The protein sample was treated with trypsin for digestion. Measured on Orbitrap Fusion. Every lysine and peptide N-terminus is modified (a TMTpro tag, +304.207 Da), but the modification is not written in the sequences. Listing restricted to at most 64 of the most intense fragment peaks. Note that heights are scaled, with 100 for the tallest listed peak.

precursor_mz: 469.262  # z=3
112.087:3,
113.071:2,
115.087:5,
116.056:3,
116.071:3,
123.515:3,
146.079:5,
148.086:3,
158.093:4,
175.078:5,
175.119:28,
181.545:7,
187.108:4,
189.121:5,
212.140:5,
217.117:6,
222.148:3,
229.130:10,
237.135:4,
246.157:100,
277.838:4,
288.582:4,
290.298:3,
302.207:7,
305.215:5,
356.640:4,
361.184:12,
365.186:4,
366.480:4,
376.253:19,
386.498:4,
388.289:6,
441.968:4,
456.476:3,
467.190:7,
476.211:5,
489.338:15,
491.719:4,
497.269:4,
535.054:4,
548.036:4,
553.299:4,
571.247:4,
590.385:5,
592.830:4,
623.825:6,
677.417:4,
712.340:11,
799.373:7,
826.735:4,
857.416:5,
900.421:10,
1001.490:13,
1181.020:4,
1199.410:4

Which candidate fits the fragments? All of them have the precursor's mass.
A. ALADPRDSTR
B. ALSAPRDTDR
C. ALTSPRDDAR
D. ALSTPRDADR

Candidate C, ALTSPRDDAR.

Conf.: confident, 99%
Assigned peaks:
112.09	imm. R-17
158.09	y1-17
175.12	y1
229.13	y2-17
246.16	y2
305.22	cleaved tag
361.18	y3
365.19	y6^2
376.25	b1
476.21	y4
489.34	b2
590.39	b3
677.42	b4
712.34	y6-17
799.37	y7-17
900.42	y8-17